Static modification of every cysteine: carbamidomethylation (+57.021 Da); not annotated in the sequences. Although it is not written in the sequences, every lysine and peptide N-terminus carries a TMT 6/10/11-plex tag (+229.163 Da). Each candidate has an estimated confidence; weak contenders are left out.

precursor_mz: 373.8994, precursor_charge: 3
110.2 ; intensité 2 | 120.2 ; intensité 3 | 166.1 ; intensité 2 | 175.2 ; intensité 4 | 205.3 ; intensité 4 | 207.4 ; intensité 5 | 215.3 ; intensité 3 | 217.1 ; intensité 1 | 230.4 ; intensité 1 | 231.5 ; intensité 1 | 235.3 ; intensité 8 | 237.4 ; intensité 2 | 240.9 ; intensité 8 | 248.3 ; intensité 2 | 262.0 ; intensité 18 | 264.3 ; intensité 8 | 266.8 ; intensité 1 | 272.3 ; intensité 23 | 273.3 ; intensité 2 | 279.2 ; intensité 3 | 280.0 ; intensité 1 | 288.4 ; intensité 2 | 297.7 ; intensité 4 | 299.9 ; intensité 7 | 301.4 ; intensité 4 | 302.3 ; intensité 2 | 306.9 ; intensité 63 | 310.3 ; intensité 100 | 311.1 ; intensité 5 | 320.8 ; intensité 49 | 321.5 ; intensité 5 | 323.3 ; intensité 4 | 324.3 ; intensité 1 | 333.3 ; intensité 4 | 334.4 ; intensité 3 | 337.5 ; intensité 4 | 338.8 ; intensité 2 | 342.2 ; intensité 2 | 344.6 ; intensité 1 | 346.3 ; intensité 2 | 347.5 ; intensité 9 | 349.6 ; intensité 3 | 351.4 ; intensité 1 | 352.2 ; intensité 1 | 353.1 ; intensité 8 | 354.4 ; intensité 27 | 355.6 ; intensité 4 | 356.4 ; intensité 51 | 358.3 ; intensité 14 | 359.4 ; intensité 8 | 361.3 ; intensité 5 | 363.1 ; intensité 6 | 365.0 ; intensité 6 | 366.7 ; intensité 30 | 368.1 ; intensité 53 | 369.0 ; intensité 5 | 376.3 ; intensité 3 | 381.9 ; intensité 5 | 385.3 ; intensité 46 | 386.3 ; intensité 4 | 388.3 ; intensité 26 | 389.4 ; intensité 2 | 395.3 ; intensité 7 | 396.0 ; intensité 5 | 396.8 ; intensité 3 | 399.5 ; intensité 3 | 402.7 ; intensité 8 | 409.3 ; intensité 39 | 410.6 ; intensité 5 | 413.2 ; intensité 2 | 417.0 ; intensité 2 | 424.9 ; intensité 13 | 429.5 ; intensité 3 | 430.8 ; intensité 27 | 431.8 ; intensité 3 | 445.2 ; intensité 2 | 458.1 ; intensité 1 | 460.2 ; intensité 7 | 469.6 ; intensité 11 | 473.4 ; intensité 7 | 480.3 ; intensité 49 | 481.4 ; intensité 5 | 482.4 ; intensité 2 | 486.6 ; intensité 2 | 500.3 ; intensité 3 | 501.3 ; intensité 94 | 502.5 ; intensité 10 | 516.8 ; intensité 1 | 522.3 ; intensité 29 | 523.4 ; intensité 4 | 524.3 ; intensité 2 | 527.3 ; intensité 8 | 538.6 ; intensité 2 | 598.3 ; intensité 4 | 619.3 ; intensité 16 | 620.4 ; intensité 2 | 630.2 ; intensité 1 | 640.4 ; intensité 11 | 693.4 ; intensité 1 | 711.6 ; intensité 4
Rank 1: SAIPHLPR (0.99)
Elemental formula: C48[13C]4H87N14[15N]O12; Calculated monoisotopic mass: 1118.6763 Da; Precursor mass error: +0.0 ppm; Backbone bonds with an ion: 7 of 7; Protein match: Neurocan core protein (Ncan, P55066); Location: 599-606; Measured neutral mass: 1118.676 Da; Order not shown by the fragments: none
Explained peaks: y1 175.2, y4 2+ 262.0, y2 272.3, y5 2+ 310.3, y6 2+ 366.7, y3 385.3, y3 iso1 386.3, b2 388.3, b2 iso1 389.4, y7 2+ 402.7, b6 2+ 424.9, b3 501.3, b3 iso1 502.5, y4 522.3, y4 iso1 523.4, b4 598.3, y5 619.3, y5 iso1 620.4

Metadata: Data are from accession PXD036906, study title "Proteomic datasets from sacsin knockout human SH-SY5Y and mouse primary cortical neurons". The sample comes from Mus musculus. The digesting enzyme was trypsin. Fragmentation = CID. Low-resolution MS/MS; allow 0.5 m/z on fragment masses.